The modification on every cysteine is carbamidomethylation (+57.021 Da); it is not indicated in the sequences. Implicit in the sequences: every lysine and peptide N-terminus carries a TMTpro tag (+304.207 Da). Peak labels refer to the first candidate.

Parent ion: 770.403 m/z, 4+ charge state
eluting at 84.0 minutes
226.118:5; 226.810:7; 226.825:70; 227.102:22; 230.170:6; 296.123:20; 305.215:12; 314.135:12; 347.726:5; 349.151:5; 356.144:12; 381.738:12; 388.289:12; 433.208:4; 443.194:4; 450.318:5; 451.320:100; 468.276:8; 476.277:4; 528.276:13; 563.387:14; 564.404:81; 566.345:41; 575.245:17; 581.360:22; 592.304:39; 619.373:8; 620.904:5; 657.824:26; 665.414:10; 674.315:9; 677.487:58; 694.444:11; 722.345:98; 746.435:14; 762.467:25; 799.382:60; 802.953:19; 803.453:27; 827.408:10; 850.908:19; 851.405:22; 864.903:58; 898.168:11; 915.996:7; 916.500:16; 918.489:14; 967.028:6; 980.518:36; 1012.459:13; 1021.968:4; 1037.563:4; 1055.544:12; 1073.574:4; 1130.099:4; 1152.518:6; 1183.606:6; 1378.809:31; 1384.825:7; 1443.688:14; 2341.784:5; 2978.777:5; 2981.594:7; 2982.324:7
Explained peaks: 451.32 is y(1) +K, 564.40 is y(2) +L, 677.49 is y(3) +L, 746.44 is b(4), 803.45 is b(5) +G, 918.49 is b(6) +N[+0.9840], 1055.54 is b(7) +H, 528.28 is b(7)++, 1183.61 is b(8) +Q, 592.30 is b(8)++, 657.82 is b(9)++ +M, 1443.69 is b(10) +E, 722.35 is b(10)++, 799.38 is b(12)++ +PG, 864.90 is b(13)++ +M, 1012.46 is b(16)-H2O++, 227.10 is EP internal, 296.12 is PES-H2O internal, 314.14 is PES internal, 349.15 is SFN internal, 575.25 is PESFN internal, 674.32 is PESFNV internal, 305.22 is intact tag
Sequence: NIVDGN[+0.9840]HQMEPGMPESFNVLLK
Match confidence: 0.99
Modifications: deamidation on N6
Formula: C123[13C]14H218N30[15N]4O41S2
Calculated monoisotopic mass: 3077.5811 Da
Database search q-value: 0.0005

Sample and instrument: Proteins were digested with trypsin. Which instrument? Orbitrap Fusion Lumos.